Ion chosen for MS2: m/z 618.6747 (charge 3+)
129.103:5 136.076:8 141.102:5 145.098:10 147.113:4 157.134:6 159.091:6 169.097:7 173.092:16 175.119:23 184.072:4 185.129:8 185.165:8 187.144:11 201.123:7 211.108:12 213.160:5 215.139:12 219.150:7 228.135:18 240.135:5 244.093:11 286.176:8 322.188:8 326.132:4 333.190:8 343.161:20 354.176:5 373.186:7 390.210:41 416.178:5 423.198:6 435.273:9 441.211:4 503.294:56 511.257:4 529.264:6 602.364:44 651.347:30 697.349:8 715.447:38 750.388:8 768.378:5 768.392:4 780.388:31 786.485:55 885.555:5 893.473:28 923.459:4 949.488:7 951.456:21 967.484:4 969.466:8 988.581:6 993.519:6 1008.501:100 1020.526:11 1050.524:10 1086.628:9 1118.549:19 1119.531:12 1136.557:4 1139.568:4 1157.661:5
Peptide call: TAIN[+0.9840]GAPAAGGSVALVIGGTR
Match confidence: highly likely
Modified residues: deamidation on N4; Chemical formula: C79H136N24O27; Explained intensity: 54%; Species: Streptomyces rimosus; Observed mass: 1853.002 Da
Fragment annotation: 503.294 y5, 786.485 y8, 602.364 y6, 390.210 y4, 715.447 y7, 175.119 y1, 951.456 b12-H2O, 228.135 int IGG, 173.092 b2, 244.093 int N[+0.9840]GA, 1050.524 b13-H2O, 145.098 a2, 1086.628 y12, 286.176 b3, 185.129 int AI, 185.165 int LV-CO, 969.466 b12, 697.349 b8, 333.190 y3, 169.097 int AP, 373.186 y4-NH3, 529.264 b6, 157.134 int AI-CO, 354.176 int PAAGG, 213.160 int LV, 885.555 y9, 240.135 int APA, 141.102 int AP-CO, 1157.661 y13, 441.211 int PAAGGS, 511.257 b6-H2O, 1139.568 b14, 768.392 b9

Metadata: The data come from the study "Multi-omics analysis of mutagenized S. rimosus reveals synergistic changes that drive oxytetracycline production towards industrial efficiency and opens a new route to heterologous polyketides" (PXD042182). The sample derives from Streptomyces rimosus subsp. rimosus. Recorded for this sample: material: cells. Proteins were proteolysed with trypsin. Acquired on Q Exactive HF. The peak lists were processed by MaxQuant, which moves fragments of known charge to their 1+ m/z.